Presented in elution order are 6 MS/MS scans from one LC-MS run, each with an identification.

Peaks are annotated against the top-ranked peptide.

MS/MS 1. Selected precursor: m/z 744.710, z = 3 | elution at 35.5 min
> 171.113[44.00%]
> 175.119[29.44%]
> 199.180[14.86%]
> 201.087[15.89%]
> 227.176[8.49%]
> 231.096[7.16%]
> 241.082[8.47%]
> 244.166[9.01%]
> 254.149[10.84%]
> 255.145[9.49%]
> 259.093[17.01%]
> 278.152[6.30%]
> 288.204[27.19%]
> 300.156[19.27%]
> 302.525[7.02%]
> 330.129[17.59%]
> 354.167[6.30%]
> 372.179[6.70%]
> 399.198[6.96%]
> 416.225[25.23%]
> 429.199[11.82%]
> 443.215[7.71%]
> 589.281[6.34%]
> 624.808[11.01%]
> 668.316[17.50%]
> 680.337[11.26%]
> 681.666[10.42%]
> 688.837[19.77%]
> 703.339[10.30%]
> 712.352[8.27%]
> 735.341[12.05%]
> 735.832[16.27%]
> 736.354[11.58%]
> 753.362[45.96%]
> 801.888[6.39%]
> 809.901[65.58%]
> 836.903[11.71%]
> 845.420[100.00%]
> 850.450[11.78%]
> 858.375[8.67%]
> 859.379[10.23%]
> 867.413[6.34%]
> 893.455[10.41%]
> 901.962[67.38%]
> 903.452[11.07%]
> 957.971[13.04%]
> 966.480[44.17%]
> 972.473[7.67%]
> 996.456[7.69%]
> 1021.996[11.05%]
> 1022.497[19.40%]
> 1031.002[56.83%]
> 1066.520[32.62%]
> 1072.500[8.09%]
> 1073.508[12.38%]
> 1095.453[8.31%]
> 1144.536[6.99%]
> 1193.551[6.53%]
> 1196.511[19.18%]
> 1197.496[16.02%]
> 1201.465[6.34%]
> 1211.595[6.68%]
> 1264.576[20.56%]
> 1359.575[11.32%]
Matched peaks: {"y(1)": 175.119, "y(10)^2": 624.808, "y(11)^2": 688.837, "y(12)^2": 753.362, "y(13)^2": 809.901, "y(14)^2": 845.420, "y(15)^2": 901.962, "y(16)^2": 966.480, "y(17)^2": 1031.002, "y(18)^2": 1066.520, "b(2)": 171.113, "b(3)": 300.156, "b(4)": 429.199, "y(14)-NH3^2": 836.903, "y(15)-NH3^2": 893.455, "y(16)-NH3^2": 957.971, "y(17)-H2O^2": 1021.996, "y(17)-NH3^2": 1022.497, "int. AE": 201.087, "int. EE-CO": 231.096, "int. EE-H2O": 241.082, "int. EE": 259.093, "int. AEE": 330.129, "int. EEL-H2O": 354.167, "int. EEL": 372.179, "int. AEEL": 443.215}
Top hit: VAEELALEQAKMESENQRR via the M+1 peak
Probability: 99%
Calculated monoisotopic mass: 2230.1012 Da; Backbone bonds with an ion: 10 of 18

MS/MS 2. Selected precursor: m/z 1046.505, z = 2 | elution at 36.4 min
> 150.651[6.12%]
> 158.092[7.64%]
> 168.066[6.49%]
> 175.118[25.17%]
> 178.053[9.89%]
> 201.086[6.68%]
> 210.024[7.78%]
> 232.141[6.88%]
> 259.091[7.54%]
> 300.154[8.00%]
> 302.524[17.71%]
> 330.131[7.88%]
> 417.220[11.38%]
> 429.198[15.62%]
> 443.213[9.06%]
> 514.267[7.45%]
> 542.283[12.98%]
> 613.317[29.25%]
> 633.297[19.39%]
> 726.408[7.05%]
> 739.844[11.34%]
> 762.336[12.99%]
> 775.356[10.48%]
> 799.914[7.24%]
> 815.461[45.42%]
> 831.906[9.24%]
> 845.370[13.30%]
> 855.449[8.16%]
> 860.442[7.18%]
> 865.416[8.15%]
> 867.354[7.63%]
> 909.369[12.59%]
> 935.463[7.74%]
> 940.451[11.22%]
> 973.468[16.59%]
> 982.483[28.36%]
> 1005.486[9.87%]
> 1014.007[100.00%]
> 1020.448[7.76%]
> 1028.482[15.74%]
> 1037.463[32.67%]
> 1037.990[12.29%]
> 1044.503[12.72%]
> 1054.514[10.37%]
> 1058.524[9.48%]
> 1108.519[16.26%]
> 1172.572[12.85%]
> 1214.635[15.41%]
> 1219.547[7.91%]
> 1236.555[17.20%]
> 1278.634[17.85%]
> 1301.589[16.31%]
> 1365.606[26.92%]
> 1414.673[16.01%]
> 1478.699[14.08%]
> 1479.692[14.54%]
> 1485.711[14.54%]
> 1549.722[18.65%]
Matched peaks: {"y(1)": 175.118, "y(3)": 417.220, "y(5)": 633.297, "y(6)": 762.336, "y(7)": 909.369, "y(8)": 1037.463, "y(9)": 1108.519, "y(10)": 1236.555, "y(11)": 1365.606, "y(12)": 1478.699, "y(12)^2": 739.844, "y(13)": 1549.722, "y(13)^2": 775.356, "y(14)^2": 831.906, "b(3)": 300.154, "b(4)": 429.198, "b(5)": 542.283, "b(6)": 613.317, "b(7)": 726.408, "b(8)": 855.449, "y(1)-NH3": 158.092, "y(7)-CH4SO": 845.370, "y(8)-CH4SO": 973.468, "y(8)-NH3": 1020.448, "y(9)-CH4SO": 1044.503, "y(10)-NH3": 1219.547, "y(14)-CH4SO^2": 799.914, "parent-CH4SO^2": 1014.007, "int. AEE": 330.131, "int. AEEL": 443.213, "y(12) isotope": 1479.692}
Top hit: VAEELALEQAKM[Oxidation]ESENQR via the M+1 peak
Probability: 99%
Calculated monoisotopic mass: 2089.9950 Da; Backbone bonds with an ion: 13 of 17

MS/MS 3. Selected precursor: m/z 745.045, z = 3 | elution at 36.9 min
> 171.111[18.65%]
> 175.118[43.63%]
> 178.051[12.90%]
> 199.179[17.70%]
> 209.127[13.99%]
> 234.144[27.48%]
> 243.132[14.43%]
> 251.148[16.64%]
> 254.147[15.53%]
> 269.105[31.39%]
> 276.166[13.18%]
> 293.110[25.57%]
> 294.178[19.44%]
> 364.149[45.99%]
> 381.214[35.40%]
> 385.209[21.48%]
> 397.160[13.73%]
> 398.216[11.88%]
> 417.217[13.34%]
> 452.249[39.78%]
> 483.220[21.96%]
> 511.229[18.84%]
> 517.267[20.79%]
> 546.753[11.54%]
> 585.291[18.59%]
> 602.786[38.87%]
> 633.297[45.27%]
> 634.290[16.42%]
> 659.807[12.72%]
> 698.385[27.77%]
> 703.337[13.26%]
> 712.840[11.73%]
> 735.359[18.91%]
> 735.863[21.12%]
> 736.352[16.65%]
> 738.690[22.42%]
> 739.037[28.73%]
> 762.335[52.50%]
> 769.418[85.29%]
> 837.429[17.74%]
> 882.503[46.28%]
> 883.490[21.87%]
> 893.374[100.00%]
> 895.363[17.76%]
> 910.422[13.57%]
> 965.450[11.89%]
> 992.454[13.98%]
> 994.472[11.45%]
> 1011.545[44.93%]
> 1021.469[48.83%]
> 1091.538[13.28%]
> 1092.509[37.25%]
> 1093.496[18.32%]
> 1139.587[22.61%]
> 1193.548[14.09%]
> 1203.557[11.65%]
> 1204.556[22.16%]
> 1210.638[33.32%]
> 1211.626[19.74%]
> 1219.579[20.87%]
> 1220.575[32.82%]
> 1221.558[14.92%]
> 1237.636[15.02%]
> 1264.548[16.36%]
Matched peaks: {"y(1)": 175.118, "y(3)": 417.217, "y(5)": 633.297, "y(6)": 762.335, "y(7)": 893.374, "y(8)": 1021.469, "y(9)": 1092.509, "y(9)^2": 546.753, "y(10)": 1220.575, "b(5)": 585.291, "b(6)": 698.385, "b(7)": 769.418, "b(7)^2": 385.209, "b(8)": 882.503, "b(9)": 1011.545, "b(10)": 1139.587, "b(11)": 1210.638, "y(10)-NH3": 1203.557, "parent-NH3^3": 738.690, "int. VA": 171.111, "int. EL": 243.132, "y(10)-NH3 isotope": 1204.556}
Top hit: RVAEELALEQAKMESENQR via the M+2 peak
Probability: 99%
Calculated monoisotopic mass: 2230.1012 Da; Backbone bonds with an ion: 12 of 18

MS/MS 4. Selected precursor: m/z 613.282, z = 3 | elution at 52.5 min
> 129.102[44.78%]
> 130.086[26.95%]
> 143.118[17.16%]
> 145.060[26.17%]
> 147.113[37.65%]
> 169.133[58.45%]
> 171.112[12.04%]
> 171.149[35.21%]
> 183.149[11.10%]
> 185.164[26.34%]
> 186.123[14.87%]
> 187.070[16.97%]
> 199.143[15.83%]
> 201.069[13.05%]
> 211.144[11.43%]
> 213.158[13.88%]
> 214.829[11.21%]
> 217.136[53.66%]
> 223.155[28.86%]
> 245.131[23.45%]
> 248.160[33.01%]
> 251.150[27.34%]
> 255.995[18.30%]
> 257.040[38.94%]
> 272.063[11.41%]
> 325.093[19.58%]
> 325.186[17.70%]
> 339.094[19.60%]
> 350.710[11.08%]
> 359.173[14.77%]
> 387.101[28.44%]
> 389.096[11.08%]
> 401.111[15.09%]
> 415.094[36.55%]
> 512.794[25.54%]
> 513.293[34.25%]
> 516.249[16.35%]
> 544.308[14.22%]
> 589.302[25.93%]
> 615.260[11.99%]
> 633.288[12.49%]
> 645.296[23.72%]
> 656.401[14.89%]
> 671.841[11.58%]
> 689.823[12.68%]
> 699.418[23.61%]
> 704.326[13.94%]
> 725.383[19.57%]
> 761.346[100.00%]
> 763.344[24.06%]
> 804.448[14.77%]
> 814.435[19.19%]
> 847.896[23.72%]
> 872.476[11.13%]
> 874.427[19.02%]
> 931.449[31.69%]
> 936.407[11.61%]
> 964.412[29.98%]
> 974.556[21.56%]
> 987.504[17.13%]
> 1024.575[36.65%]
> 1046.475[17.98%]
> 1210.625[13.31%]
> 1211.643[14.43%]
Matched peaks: {"y(1)": 147.113, "y(2)": 248.160, "y(4)": 589.302, "y(5)": 704.326, "y(6)": 761.346, "y(7)": 874.427, "y(8)": 931.449, "y(9)": 1046.475, "b(2)": 145.060, "b(5)": 516.249, "b(6)": 645.296, "b(9)": 964.412, "y(1)-H2O": 129.102, "y(1)-NH3": 130.086, "a(9)": 936.407, "int. GDC[Nethylmaleimide]": 401.111}
Top hit: GSSQREFN[Deamidated]GLGDC[Nethylmaleimide]LTK
Probability: 99%
Calculated monoisotopic mass: 1836.8312 Da; Backbone bonds with an ion: 11 of 15

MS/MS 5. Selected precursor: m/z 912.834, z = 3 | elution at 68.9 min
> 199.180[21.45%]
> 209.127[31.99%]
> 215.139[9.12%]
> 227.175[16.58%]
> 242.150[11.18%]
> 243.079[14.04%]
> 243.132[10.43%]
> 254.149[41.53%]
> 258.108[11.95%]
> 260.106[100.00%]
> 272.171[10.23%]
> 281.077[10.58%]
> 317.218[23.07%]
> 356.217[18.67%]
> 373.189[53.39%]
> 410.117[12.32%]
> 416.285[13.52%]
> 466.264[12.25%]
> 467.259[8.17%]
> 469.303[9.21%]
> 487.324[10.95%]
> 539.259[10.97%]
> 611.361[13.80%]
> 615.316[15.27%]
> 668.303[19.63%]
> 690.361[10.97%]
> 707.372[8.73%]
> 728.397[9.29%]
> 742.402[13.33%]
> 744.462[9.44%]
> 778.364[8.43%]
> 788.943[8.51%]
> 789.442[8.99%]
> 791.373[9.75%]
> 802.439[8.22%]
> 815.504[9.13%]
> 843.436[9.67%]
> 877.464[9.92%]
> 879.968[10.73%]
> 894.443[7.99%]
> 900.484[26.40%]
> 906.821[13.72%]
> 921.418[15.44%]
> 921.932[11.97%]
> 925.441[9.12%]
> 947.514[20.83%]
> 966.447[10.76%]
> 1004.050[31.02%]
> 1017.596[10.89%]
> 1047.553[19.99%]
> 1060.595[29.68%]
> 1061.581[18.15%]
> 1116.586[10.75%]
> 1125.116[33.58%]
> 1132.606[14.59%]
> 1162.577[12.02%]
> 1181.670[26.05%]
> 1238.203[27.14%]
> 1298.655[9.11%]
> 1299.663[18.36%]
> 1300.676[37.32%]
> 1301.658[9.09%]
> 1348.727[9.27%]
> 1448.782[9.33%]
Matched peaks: {"y(3)": 317.218, "y(4)": 416.285, "y(5)": 487.324, "y(8)": 744.462, "y(9)": 815.504, "y(11)": 1017.596, "y(12)": 1132.606, "y(15)": 1448.782, "y(16)^2": 788.943, "y(19)^2": 947.514, "y(20)^2": 1004.050, "y(21)^2": 1060.595, "y(22)^2": 1125.116, "y(23)^2": 1181.670, "y(24)^2": 1238.203, "b(2)": 260.106, "b(3)": 373.189, "b(5)": 615.316, "b(6)": 728.397, "y(22)-NH3^2": 1116.586, "b(2)-NH3": 243.079, "int. LL-CO": 199.180, "int. IT": 215.139, "int. LL": 227.175, "int. QL": 242.150, "int. LE": 243.132, "int. LLE": 356.217, "int. LLEI": 469.303, "y(16)^2 isotope": 789.442}
Top hit: MQLLEIITTDKTSKDTTASAVAVGLK via the M+2 peak
Probability: 99%
Calculated monoisotopic mass: 2733.4834 Da; Backbone bonds with an ion: 15 of 25

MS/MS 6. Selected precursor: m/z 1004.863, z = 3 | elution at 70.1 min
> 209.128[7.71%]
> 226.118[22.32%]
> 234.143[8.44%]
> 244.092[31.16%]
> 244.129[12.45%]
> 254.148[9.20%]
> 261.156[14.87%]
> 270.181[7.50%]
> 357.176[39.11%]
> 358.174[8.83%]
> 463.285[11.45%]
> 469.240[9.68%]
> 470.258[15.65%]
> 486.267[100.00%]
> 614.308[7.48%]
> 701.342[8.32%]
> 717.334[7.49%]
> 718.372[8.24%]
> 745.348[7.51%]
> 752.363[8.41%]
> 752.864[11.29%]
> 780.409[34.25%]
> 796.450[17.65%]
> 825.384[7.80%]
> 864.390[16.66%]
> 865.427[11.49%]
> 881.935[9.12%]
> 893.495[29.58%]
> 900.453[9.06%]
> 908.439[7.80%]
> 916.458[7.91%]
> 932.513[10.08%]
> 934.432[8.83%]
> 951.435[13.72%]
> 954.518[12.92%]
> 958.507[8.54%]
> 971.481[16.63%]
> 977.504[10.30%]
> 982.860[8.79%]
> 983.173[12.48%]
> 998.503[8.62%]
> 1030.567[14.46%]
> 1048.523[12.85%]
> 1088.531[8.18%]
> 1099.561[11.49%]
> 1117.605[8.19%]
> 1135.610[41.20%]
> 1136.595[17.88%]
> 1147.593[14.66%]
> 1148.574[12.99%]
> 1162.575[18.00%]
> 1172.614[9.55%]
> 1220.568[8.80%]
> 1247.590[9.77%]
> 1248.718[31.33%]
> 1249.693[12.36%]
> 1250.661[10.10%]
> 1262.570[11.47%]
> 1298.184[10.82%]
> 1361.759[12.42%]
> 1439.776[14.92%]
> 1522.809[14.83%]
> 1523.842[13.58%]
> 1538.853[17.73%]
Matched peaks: {"y(2)": 234.143, "y(4)": 463.285, "y(7)": 780.409, "y(8)": 893.495, "y(10)": 1135.610, "y(11)": 1248.718, "y(16)^2": 932.513, "y(18)^2": 1030.567, "b(3)": 270.181, "b(6)": 717.334, "b(7)": 864.390, "b(8)": 951.435, "b(11)": 1262.570, "b(14)^2": 825.384, "b(15)^2": 881.935, "y(10)-H2O": 1117.605, "b(13)-H2O^2": 752.363, "b(13)-NH3^2": 752.864, "parent-CH4SO^3": 982.860, "parent-NH3^3": 998.503}
Top hit: VIGM[Oxidation]HYFSPVDKMQLLEIITTDKTSK via the M+2 peak
Probability: 98%
Calculated monoisotopic mass: 3009.5555 Da; Backbone bonds with an ion: 13 of 25

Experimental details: The biological source of the sample is Rattus norvegicus. Study of how hyperglycemia affects heart sensitivity to ischemia-reperfusion. Isolated rat hearts were perfused ex vivo with normoglycemic or hyperglycemic Krebs-Henseleit buffer and submitted to ischemia-reperfusion, and cardiac mitochondria were analysed by label-free shotgun proteomics. Conditions of this sample: material: cardiac mitochondria; treatment: ex vivo ischemia-reperfusion; medium: hyperglycemic Krebs-Henseleit buffer. The peptides result from digestion with trypsin. The peptides were measured on Q Exactive HF.